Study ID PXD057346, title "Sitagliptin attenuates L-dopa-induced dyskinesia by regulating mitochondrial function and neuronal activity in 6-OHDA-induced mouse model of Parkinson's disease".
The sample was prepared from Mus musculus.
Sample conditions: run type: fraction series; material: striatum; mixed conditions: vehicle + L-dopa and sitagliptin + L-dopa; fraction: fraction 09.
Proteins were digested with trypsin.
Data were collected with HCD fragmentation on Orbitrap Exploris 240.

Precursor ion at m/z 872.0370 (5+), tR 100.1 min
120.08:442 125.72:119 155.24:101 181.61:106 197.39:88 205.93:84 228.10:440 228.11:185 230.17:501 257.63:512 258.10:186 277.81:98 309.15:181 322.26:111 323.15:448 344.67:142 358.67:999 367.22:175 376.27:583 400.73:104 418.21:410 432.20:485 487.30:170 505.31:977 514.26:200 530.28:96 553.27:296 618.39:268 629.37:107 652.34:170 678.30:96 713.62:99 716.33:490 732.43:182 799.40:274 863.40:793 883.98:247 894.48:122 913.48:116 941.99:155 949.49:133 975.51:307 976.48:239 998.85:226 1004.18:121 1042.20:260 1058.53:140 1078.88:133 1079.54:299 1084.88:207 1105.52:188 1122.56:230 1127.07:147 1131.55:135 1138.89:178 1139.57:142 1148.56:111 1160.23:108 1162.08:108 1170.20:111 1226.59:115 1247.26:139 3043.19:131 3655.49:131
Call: (tmt)-HM(ox)MAFIEQEANEK(tmt)AEEIDAK(tmt)AEEEFNIEK(tmt)
Certainty: 90%
PTMs: a TMT 6/10/11-plex tag on the N-terminus, oxidation on M2, a TMT 6/10/11-plex tag on K13, a TMT 6/10/11-plex tag on K20 and a TMT 6/10/11-plex tag on K29
Calculated monoisotopic mass: 4355.2113 Da
Precursor mass error: -14.4 ppm
Explained intensity: 59%
Bond coverage: 13 of 28
Neutral mass: 4355.149 Da
Residues whose order the peaks leave open: Q8-E9, A10-K13, A14-F25
Peak identities:
120.08 442 immonium F
125.72 119 unknown
155.24 101 unknown
181.61 106 unknown
197.39 88 unknown
205.93 84 unknown
228.10 440 unknown
228.11 185 unknown
230.17 501 whole tag
257.63 512 b2++
258.10 186 EQ internal
277.81 98 unknown
309.15 181 unknown
322.26 111 unknown
323.15 448 b3++
344.67 142 unknown
358.67 999 b4++
367.22 175 b1
376.27 583 y1
400.73 104 unknown
418.21 410 unknown
432.20 485 b5++
487.30 170 y2-H2O
505.31 977 y2
514.26 200 b2
530.28 96 unknown
553.27 296 b7++
618.39 268 y3
629.37 107 AK(tmt)AE internal
652.34 170 b4-CH4SO
678.30 96 unknown
713.62 99 unknown
716.33 490 b4
732.43 182 y4
799.40 274 b5-CH4SO
863.40 793 b5
883.98 247 unknown
894.48 122 unknown
913.48 116 unknown
941.99 155 unknown
949.49 133 unknown
975.51 307 unknown
976.48 239 b6
998.85 226 y20+++
1004.18 121 unknown
1042.20 260 unknown
1058.53 140 unknown
1078.88 133 unknown
1079.54 299 unknown
1084.88 207 unknown
1105.52 188 b7
1122.56 230 unknown
1127.07 147 unknown
1131.55 135 unknown
1138.89 178 unknown
1139.57 142 unknown
1148.56 111 unknown
1160.23 108 unknown
1162.08 108 y16++
1170.20 111 unknown
1226.59 115 unknown
1247.26 139 unknown
3043.19 131 unknown
3655.49 131 unknown